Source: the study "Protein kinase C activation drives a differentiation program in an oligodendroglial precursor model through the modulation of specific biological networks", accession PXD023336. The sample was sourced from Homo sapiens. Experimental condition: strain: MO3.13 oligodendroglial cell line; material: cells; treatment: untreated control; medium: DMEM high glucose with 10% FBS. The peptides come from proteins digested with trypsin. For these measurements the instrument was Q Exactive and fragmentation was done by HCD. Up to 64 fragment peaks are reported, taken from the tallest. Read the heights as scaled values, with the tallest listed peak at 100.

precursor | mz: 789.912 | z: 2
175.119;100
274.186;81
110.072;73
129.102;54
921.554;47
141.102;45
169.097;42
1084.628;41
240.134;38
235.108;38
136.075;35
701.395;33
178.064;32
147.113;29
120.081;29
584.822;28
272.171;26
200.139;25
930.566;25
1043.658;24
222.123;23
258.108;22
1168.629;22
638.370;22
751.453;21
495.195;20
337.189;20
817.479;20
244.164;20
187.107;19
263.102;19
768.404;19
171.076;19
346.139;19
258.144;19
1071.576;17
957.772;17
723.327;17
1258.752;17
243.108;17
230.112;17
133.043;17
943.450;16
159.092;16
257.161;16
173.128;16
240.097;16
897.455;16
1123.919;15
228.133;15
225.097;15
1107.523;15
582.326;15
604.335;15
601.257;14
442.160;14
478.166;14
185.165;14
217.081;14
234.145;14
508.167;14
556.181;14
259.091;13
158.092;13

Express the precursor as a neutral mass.
1577.809 Da, found by subtracting 1.00728 from the m/z and multiplying the difference by 2.

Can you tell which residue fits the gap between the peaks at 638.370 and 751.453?
A gap of 113.083 fits leucine or isoleucine (L/I), residue mass 113.084.

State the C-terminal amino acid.
Arginine, i.e. R.

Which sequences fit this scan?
{"NQDHYAVLGLGHVR": "secure, 99%"}

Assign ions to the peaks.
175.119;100 [y1]
274.186;81 [y2]
110.072;73 [immonium H]
129.102;54 [unknown]
921.554;47 [y9]
141.102;45 [unknown]
169.097;42 [unknown]
1084.628;41 [y10]
240.134;38 [unknown]
235.108;38 [unknown]
136.075;35 [immonium Y]
701.395;33 [unknown]
178.064;32 [unknown]
147.113;29 [unknown]
120.081;29 [unknown]
584.822;28 [unknown]
272.171;26 [unknown]
200.139;25 [unknown]
930.566;25 [unknown]
1043.658;24 [unknown]
222.123;23 [unknown]
258.108;22 [unknown]
1168.629;22 [unknown]
638.370;22 [y6]
751.453;21 [y7]
495.195;20 [b4]
337.189;20 [unknown]
817.479;20 [unknown]
244.164;20 [unknown]
187.107;19 [unknown]
263.102;19 [unknown]
768.404;19 [unknown]
171.076;19 [unknown]
346.139;19 [unknown]
258.144;19 [unknown]
1071.576;17 [unknown]
957.772;17 [unknown]
723.327;17 [unknown]
1258.752;17 [unknown]
243.108;17 [b2]
230.112;17 [unknown]
133.043;17 [unknown]
943.450;16 [unknown]
159.092;16 [unknown]
257.161;16 [y2-NH3]
173.128;16 [unknown]
240.097;16 [unknown]
897.455;16 [unknown]
1123.919;15 [unknown]
228.133;15 [internal GLG]
225.097;15 [b2-H2O]
1107.523;15 [unknown]
582.326;15 [unknown]
604.335;15 [unknown]
601.257;14 [unknown]
442.160;14 [unknown]
478.166;14 [b4-NH3]
185.165;14 [unknown]
217.081;14 [unknown]
234.145;14 [unknown]
508.167;14 [unknown]
556.181;14 [unknown]
259.091;13 [unknown]
158.092;13 [y1-NH3]